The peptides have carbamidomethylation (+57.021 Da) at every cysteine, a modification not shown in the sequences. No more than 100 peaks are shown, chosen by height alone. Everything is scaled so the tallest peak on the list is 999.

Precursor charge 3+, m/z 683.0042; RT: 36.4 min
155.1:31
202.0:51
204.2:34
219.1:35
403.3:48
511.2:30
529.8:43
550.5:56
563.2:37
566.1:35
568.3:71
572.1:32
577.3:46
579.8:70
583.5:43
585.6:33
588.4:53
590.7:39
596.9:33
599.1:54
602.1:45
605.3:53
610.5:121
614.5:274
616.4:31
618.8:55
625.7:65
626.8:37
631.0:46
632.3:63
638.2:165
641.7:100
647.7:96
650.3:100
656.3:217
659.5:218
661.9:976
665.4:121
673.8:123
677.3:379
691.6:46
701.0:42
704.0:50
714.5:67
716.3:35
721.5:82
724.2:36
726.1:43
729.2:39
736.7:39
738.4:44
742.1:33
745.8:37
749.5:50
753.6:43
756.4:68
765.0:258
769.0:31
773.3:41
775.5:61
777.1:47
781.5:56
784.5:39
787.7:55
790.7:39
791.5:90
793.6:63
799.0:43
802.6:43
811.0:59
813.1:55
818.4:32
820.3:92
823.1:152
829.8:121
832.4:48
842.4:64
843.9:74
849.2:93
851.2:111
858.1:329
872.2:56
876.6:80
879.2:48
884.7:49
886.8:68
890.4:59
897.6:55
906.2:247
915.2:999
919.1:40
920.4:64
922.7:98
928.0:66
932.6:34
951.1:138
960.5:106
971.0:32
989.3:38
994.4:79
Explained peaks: y2 +GK = 204.2 | y4 +QA = 403.3 | y7 +RVD = 773.3 | y11^2+ = 614.5 | y13^2+ +VD = 721.5 | y14^2+ +S = 765.0 | y15^2+ +E = 829.8 | y16^2+ +G = 858.1 | y17^2+ +N = 915.2 | y17^3+ = 610.5 | y18^3+ +M(ox) = 659.5 | b2 +AM(ox) = 219.1 | b8 = 820.3 | b12^2+ = 638.2 | b15^2+ +RVD = 823.1 | b17^2+ +QA = 922.7 | b18^2+ +G = 951.1 | prec-H2O^3+ = 677.3
Proposed peptide: AM(ox)NGESVDGRQIRVDQAGK, very high, 99%
Mods: oxidation on M2
Calculated mass: 2045.9913 Da
Precursor error: -0.2 ppm
Share of listed intensity explained: 38%
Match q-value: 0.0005
Protein match: Cold-inducible RNA-binding protein-like (LOC110081132, A0A6J0U042)
Order taken from the database: V7-D8, G9-I12, R13-D15, Q16-A17

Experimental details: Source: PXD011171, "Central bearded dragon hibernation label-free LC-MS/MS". The material is from Pogona vitticeps. Protease: trypsin. Instrument = Orbitrap Fusion Lumos. Expect fragment mass errors of up to 0.5 m/z.